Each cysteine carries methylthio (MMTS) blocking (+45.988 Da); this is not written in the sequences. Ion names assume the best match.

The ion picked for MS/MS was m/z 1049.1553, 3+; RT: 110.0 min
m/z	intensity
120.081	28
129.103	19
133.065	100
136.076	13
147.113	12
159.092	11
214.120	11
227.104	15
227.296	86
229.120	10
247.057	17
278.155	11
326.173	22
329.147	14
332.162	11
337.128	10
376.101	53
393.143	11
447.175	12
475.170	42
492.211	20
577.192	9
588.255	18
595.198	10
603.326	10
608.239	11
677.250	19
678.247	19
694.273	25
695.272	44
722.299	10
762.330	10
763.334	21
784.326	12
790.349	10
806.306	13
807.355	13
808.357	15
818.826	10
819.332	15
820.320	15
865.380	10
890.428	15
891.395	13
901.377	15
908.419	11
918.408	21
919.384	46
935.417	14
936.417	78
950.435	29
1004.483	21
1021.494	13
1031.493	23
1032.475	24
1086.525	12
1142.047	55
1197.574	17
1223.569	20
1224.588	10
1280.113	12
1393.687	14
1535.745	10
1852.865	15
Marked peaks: 147.11 y1, 278.16 y2, 1086.53 y9, 1223.57 y10, 1393.69 y12, 1535.75 y14, 1852.87 y17, 1142.05 y21^2, 247.06 b2, 376.10 b3, 475.17 b4, 588.26 b5, 129.10 y1-H2O, 1197.57 y22-NH3^2, 447.18 a4, 326.17 int(PEV), 329.15 int(EAAG), 332.16 int(PSF), 120.08 imm. F, 136.08 imm. Y
Likeliest peptide: CPEVLFQPSFVGMEAAGIHETTYNSIMK
Chance of being right: 90%
Modifications: only the fixed ones | Calculated mass: 3144.4429 Da | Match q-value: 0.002 | Measured neutral mass: 3144.444 Da | Residues the ladder does not order: C1-P2, F6-Q7, P8-V11, G12-E14, G17-I18, E20-I26

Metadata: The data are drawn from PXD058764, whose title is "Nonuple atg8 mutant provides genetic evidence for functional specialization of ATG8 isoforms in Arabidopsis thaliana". The biological source of the sample is Arabidopsis thaliana. Experimental condition: strain: Col-0; material: seedlings, 7-day-old; extract: streptavidin pull-down of biotinylated proteins, on-bead trypsin digest. Proteins were cut into peptides with trypsin. Tandem mass spectra were obtained on Orbitrap Exploris 480 by means of HCD fragmentation.